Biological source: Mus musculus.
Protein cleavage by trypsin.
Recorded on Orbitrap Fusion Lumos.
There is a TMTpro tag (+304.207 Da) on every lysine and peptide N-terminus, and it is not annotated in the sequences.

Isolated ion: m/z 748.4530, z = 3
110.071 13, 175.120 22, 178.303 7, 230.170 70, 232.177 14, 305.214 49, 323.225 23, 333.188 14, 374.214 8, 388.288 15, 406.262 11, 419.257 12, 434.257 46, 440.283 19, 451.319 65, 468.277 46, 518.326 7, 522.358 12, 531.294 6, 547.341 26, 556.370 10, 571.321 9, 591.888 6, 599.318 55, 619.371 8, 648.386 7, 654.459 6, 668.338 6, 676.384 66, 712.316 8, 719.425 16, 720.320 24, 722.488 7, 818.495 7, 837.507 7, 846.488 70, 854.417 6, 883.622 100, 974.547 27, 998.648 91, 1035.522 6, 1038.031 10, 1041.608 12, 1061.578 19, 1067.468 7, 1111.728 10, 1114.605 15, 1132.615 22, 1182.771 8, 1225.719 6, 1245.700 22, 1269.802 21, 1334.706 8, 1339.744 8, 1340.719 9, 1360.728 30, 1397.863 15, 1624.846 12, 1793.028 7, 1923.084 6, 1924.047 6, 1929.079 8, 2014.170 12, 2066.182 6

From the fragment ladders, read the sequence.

In neutral form, the 3+ precursor at m/z 748.4530 has a mass of 2242.337 Da.

In the y series, reading runs from the C-terminus and begins at water plus a proton (19.018):
y1 451.319: +432.301 = K(+304.21)
y2 883.622: +432.303 = K(+304.21)
y3 998.648: +115.026 = tentatively D
y4 1111.728: +113.080 = L/I
y5 1182.771: +71.043 = A
y6 1269.802: +87.031 = S
y7 1397.863: +128.061 = Q
Step from the last y ion to MH+: 845.48 = a stretch of undetermined residues

b ladder from the N-terminus, baseline proton = 1.007:
b1 434.257: +433.250 = E with the terminal +304.21
b2 547.341: +113.084 = L/I
b3 676.384: +129.043 = E
b5 846.488: +170.104 = a gap that could be A + V, or G + L/I
b6 974.547: +128.059 = Q
b7 1061.578: +87.031 = S
b8 1132.615: +71.037 = A
b9 1245.700: +113.085 = L/I
b10 1360.728: +115.028 = tentatively D
b11 1793.028: +432.300 = K(+304.21)
What remains between the final b ion and the whole peptide (MH+, less water)? 432.31 = K(+304.21)

From these steps alone: ELE[170.104 Da]QSAL[115.028 Da]KK. Any L could be I.

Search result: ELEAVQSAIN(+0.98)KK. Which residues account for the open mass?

AV accounts for the 170.104 gap (calc. 170.106).
N(+0.98) accounts for the 115.028 gap (calc. 115.027).
The whole peptide comes to 2242.335 Da, against 2242.337 measured.

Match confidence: 99%
Peak identities: {"y2": 883.622, "y3": 998.648, "b5": 846.488, "b3": 676.384, "y1": 451.319, "intact tag": 305.214, "b1": 434.257, "b10": 1360.728, "b6": 974.547, "b2": 547.341, "b8": 1132.615, "b9": 1245.700, "y6": 1269.802, "b7": 1061.578, "b8-H2O": 1114.605, "y7": 1397.863, "a1": 406.262, "y4 2+": 556.370, "y4": 1111.728, "y5": 1182.771, "b11": 1793.028, "a5": 818.495, "a3": 648.386, "y5 2+": 591.888}